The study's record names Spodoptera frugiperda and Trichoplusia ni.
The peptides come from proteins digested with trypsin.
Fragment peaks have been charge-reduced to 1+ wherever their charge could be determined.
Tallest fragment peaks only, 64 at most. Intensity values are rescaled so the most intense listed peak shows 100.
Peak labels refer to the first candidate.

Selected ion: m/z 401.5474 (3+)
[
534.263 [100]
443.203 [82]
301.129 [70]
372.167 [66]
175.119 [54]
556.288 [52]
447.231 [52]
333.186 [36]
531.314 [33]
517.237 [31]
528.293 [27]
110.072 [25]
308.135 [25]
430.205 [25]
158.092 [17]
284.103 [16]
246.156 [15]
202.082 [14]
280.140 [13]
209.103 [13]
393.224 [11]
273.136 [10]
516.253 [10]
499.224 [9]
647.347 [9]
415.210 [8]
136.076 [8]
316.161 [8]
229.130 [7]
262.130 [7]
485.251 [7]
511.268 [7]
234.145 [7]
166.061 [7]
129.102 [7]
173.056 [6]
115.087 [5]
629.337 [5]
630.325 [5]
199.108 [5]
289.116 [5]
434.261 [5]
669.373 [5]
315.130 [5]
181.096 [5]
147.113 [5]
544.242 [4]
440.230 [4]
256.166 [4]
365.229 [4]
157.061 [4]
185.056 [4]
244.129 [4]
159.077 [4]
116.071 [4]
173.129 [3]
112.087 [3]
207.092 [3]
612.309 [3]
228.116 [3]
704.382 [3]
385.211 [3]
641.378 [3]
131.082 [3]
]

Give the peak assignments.
ion	m/z
immonium H	110.072
immonium R-NH3	112.087
internal SA-CO	131.082
immonium Y	136.076
y1-NH3	158.092
internal SA	159.077
y1	175.119
internal SN	202.082
internal HA	209.103
y2-NH3	229.130
y2	246.156
internal AAI	256.166
a2	273.136
internal HAA	280.140
internal SNS	289.116
b2	301.129
y3-NH3	316.161
y3	333.186
b3	372.167
internal HAAI	393.224
a4	415.210
y4-NH3	430.205
b4	443.203
y4	447.231
y5-H2O	516.253
y5-NH3	517.237
a5	528.293
y5	534.263
b5	556.288
y6-H2O	629.337
y6-NH3	630.325
a6	641.378
y6	647.347
b6	669.373

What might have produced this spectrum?
YHAAILSNSAR
Conf.: 99%

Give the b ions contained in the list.
b2, b3, b4, b5 and b6.

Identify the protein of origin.
Probable aminopeptidase NPEPL1 isoform X1 (LOC118277556, A0A9R0DR62, Spodoptera frugiperda), residues 433 to 443 (other genes whose proteins hold it: 1).

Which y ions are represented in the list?
y1, y2, y3, y4, y5 and y6.

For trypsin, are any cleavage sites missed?
There are none.